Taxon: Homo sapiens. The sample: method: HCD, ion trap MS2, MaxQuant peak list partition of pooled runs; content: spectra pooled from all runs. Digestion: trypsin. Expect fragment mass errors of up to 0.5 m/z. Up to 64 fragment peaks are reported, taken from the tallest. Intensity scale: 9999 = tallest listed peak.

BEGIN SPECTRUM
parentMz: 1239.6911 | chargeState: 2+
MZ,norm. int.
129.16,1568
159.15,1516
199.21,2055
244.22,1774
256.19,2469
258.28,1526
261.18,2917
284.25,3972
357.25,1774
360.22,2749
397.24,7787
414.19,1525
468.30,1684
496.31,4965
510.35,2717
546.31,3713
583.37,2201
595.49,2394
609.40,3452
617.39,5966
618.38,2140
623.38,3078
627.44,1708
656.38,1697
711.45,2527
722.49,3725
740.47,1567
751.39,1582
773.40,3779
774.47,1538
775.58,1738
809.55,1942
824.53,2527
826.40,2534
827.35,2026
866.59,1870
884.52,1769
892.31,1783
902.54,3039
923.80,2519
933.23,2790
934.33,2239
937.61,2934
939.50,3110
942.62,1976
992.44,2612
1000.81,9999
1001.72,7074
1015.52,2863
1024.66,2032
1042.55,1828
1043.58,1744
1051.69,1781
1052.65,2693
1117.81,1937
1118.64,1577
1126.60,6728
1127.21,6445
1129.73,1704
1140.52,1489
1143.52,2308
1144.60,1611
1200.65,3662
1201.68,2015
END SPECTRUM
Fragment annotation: {"261.18": "y2 +NK", "360.22": "y3 +V", "546.31": "y4 +W", "617.39": "y5 +A", "773.40": "y7 +GV", "902.54": "y8 +E", "1015.52": "y9 +L", "1143.52": "y10 +Q", "1200.65": "y11 +G", "510.35": "b4", "623.38": "b5 +L", "722.49": "b6 +V", "809.55": "b7 +S", "937.61": "b8 +Q", "129.16": "y1-H2O", "884.52": "y8-H2O", "199.21": "a2", "595.49": "a5", "1126.60": "y20++ or y10-NH3", "159.15": "imm(W)", "618.38": "y5 isotope", "774.47": "y7 isotope", "1144.60": "y10 isotope", "1201.68": "y11 isotope"}
Assignment: ILPWLVSQLDLGQLEGVAWVNK - very high
Explained intensity: 38%; Taxon: Homo sapiens; Residues whose order the peaks leave open: I1-W4, L9-L11, G16-V17, N21-K22